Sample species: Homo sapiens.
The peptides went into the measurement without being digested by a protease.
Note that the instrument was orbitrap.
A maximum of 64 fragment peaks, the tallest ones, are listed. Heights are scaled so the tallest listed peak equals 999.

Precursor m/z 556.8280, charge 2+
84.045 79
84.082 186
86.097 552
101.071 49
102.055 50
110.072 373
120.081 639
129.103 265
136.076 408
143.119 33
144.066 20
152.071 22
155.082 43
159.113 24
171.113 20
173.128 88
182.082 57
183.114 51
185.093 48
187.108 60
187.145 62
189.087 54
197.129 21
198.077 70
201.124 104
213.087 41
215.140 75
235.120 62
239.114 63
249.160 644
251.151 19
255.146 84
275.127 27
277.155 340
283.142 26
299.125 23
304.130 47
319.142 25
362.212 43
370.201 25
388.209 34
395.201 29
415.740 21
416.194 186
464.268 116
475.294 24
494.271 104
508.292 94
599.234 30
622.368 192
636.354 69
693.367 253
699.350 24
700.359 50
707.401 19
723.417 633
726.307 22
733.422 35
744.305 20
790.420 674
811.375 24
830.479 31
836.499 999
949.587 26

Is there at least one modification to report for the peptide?
No, nothing to report.

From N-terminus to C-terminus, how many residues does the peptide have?
It contains 9 residues.

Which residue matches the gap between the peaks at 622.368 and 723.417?
Gap of 101.049 observed, consistent with residue mass 101.048 for threonine (T).

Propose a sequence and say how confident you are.
* YIITKVRGY (0.99)

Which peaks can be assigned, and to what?
* 84.082 = imm(K-NH3)
* 86.097 = imm(L/I)
* 136.076 = imm(Y)
* 182.082 = y1
* 187.145 = internal IT-CO
* 197.129 = internal IT-H2O
* 215.140 = internal IT
* 249.160 = a2
* 277.155 = b2
* 362.212 = y6++
* 395.201 = y3
* 475.294 = y8++
* 494.271 = y4
* 622.368 = y5
* 723.417 = y6
* 836.499 = y7
* 949.587 = y8

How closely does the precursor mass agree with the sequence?
The theoretical m/z is 556.8268, which gives an error of +2.2 ppm.

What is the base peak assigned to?
You are looking at y7 at m/z 836.499, which corresponds to the last 7 residues (ITKVRGY), charge 1+.